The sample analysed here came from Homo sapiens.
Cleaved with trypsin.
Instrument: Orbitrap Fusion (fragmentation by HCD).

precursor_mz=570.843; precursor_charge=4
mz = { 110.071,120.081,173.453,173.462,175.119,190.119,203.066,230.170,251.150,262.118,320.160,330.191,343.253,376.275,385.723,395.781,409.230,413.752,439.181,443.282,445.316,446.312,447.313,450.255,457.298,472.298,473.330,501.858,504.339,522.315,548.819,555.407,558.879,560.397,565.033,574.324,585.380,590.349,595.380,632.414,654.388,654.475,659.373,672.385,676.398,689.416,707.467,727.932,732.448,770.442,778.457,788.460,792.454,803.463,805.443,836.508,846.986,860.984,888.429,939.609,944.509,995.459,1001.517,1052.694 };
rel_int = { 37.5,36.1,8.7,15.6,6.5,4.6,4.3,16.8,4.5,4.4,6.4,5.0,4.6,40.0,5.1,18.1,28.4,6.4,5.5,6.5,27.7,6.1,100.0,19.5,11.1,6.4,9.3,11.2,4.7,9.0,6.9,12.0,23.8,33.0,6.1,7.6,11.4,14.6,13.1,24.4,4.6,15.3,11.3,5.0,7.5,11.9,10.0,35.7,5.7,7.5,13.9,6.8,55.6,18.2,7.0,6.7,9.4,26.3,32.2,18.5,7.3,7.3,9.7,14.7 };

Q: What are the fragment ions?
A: 376.275 is y1 +K[+229.1629], 447.313 is y2 +A, 560.397 is y3 +I, 413.752 is y5++ +EH, 654.388 is y9++, 343.253 is b1 +[+229.1629]-I, 472.298 is b2 +E, 585.380 is b3 +L, 732.448 is b4 +F, 727.932 is b10++, 792.454 is b11++ +E, 860.984 is b12++ +H, 574.324 is b12+++, 251.150 is int(HI), 110.071 is imm(H), 120.081 is imm(F), 230.170 is intact tag

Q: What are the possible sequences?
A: [+229.1629]-IELFQILRPDEHIAK[+229.1629] - 0.99

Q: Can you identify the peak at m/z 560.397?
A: That's y3 at m/z 560.397, in other words the last 3 residues (IAK), charge 1+.

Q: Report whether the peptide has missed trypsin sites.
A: Missed cleavages: none.